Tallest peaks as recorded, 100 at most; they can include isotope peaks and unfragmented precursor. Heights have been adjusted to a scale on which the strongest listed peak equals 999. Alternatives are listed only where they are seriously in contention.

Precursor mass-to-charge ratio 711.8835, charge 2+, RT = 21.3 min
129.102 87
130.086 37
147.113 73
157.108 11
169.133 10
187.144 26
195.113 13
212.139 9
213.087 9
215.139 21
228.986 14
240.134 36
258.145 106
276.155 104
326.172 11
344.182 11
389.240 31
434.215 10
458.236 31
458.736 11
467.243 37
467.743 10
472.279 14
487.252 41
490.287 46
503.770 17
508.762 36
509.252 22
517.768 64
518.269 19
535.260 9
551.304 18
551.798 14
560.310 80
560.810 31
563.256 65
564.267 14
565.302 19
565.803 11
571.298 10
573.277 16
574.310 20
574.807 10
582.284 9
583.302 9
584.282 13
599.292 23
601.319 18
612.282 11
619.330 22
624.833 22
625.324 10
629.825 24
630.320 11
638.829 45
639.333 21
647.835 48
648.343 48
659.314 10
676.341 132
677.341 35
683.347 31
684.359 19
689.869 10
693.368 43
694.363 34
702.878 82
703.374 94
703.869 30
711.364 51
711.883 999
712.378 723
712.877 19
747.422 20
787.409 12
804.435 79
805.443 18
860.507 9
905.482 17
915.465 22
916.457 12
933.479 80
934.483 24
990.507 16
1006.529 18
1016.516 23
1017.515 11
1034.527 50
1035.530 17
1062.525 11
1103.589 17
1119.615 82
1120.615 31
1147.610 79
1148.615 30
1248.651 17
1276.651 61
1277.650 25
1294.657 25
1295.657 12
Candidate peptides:
1. RYNEIKETIEK, 99%
Modifications: none | Formula: C62H103N17O21 | Calculated mass: 1421.7514 Da | Bond coverage: 9 of 10 | Neutral mass: 1421.752 Da | Order not fixed by the main ion series: R1-Y2
Fragment annotation:
129.102 y1-H2O
130.086 y1-NH3
147.113 y1
187.144 int. TI-CO
215.139 int. TI
258.145 y2-H2O
276.155 y2
326.172 int. ETI-H2O
344.182 int. ETI
389.240 y3
434.215 b3
458.236 b7-H2O^2
458.736 b7-H2O^2 iso1
467.243 b7^2
467.743 b7^2 iso1
472.279 y4-H2O
490.287 y4
508.762 b8-H2O^2
509.252 b8-NH3^2
517.768 b8^2
518.269 b8^2 iso1
535.260 a4
563.256 b4
565.302 b9-H2O^2
565.803 b9-H2O^2 iso1
574.310 b9^2
574.807 b9^2 iso1
601.319 y5-H2O
619.330 y5
624.833 y10-H2O^2
625.324 y10-NH3^2
629.825 b10-H2O^2
638.829 b10^2
639.333 b10^2 iso1
648.343 a5
659.314 b5-NH3
676.341 b5
677.341 b5 iso1
702.878 parent-H2O^2
703.374 parent-NH3^2
703.869 parent-NH3^2 iso1
711.883 parent^2
712.378 parent^2 iso1
712.877 parent^2 iso2
747.422 y6
787.409 b6-NH3
804.435 b6
805.443 b6 iso1
860.507 y7
905.482 a7
915.465 b7-H2O
916.457 b7-NH3
933.479 b7
934.483 b7 iso1
1006.529 a8
1016.516 b8-H2O
1017.515 b8-H2O iso1
1034.527 b8
1035.530 b8 iso1
1103.589 y9
1119.615 a9
1120.615 a9 iso1
1147.610 b9
1148.615 b9 iso1
1248.651 y10-H2O
1276.651 b10
1277.650 b10 iso1

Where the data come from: Experimental condition: organism: Metallosphaera javensis and Candidatus Micrarchaeota ARM-1; material: whole cells; treatment: co-culture with symbiont ARM-1. Digestion: trypsin. Spectra were recorded on Orbitrap Exploris 480 using HCD fragmentation.